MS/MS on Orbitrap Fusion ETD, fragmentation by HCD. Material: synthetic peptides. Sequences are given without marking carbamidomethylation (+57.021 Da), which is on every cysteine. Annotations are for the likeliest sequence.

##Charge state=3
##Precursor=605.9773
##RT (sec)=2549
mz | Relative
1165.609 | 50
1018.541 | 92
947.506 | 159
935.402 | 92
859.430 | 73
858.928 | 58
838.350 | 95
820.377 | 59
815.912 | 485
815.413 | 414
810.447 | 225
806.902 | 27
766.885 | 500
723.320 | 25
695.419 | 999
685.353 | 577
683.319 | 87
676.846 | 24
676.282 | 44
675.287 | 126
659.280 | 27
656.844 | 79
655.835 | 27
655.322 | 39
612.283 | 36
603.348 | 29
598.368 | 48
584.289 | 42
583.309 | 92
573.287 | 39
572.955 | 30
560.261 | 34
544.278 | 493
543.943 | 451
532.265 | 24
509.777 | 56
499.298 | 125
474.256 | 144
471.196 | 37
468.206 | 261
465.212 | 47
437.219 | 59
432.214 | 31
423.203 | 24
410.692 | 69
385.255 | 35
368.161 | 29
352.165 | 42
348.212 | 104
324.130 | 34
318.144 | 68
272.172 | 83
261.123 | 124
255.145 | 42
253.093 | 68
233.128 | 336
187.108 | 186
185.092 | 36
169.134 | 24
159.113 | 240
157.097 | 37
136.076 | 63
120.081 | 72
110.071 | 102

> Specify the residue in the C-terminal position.
The residue is arginine (R).

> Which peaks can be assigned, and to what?
m/z 272.172: y2 +PR
m/z 385.255: y3 +L
m/z 499.298: y4 +N
m/z 598.368: y5 +V
m/z 695.419: y6 +P
m/z 348.212: y6++
m/z 810.447: y7 +D
m/z 947.506: y8 +H
m/z 474.256: y8++
m/z 1018.541: y9 +A
m/z 509.777: y9++
m/z 1165.609: y10 +F
m/z 583.309: y10++
m/z 656.844: y11++ +F
m/z 685.353: y12++ +G
m/z 766.885: y13++ +Y
m/z 815.413: y14++ +P
m/z 543.943: y14+++
m/z 858.928: y15++ +S
m/z 572.955: y15+++
m/z 187.108: b2 +VS
m/z 255.145: y2-NH3
m/z 676.846: y12-NH3++
m/z 806.902: y14-NH3++
m/z 159.113: a2
m/z 157.097: int. SP-CO
m/z 185.092: int. SP
m/z 233.128: int. PY-CO
m/z 253.093: int. HD
m/z 261.123: int. PY
m/z 318.144: int. PYG
m/z 324.130: int. AHD
m/z 352.165: int. GFF
m/z 368.161: int. YGF
m/z 423.203: int. GFFA
m/z 465.212: int. PYGF
m/z 471.196: int. FAHD
m/z 612.283: int. PYGFF
m/z 683.319: int. PYGFFA
m/z 110.071: immonium H
m/z 120.081: immonium F
m/z 136.076: immonium Y
m/z 544.278: y14+++ isotope
m/z 573.287: y15+++ isotope
m/z 815.912: y14++ isotope
m/z 859.430: y15++ isotope

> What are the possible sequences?
VSPYGFFAHDPVNLPR, probability 99%